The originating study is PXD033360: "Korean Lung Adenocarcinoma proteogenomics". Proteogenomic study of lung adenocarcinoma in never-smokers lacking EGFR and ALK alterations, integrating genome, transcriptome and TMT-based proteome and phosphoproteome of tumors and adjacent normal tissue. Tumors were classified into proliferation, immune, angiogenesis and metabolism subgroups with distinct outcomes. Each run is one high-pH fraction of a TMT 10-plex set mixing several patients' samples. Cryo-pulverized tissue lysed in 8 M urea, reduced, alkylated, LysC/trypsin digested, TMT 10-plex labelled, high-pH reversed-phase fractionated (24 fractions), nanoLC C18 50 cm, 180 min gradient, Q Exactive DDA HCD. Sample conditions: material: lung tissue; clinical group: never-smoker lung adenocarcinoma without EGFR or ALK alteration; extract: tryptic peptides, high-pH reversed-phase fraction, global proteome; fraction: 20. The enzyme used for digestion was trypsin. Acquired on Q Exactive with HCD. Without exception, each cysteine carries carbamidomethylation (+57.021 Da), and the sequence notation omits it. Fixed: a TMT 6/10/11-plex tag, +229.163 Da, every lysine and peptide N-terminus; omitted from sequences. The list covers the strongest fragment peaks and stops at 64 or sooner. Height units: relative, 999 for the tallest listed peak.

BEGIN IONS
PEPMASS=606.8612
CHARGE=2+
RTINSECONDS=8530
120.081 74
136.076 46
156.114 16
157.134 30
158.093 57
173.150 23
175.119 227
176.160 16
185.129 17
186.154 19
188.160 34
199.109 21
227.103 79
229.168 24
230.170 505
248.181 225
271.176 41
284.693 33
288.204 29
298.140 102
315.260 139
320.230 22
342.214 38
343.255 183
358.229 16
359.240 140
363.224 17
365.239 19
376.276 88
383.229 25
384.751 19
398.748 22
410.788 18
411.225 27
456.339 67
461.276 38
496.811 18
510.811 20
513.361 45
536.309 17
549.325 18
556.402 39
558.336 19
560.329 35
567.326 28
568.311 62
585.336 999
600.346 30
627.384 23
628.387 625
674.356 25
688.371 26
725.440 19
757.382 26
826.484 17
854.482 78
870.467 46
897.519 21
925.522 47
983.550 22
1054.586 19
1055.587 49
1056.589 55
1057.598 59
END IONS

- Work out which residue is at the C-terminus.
  R (arginine).

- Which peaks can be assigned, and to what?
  {"157.134": "internal AL-CO", "158.093": "y1-NH3", "175.119": "y1", "185.129": "internal AL", "199.109": "internal PE-CO", "227.103": "internal PE", "230.170": "cleaved tag", "271.176": "y2-NH3", "288.204": "y2", "298.140": "internal PEA", "315.260": "a1", "342.214": "y3-NH3", "343.255": "b1", "359.240": "y3", "411.225": "internal PEAL", "456.339": "b2", "513.361": "b3", "567.326": "y5-H2O", "568.311": "y5-NH3", "585.336": "y5", "628.387": "b4", "725.440": "b5", "757.382": "y7", "826.484": "a6", "854.482": "b6", "870.467": "y8", "897.519": "a7", "925.522": "b7"}

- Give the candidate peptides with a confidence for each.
  - ILGDPEALR 99%

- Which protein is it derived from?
  Transforming growth factor-beta-induced protein ig-h3 (TGFBI, Q15582), residues 296 to 304.

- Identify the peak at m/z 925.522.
  Assignment for m/z 925.522: b7, i.e. the first 7 residues (ILGDPEA), charge 1+.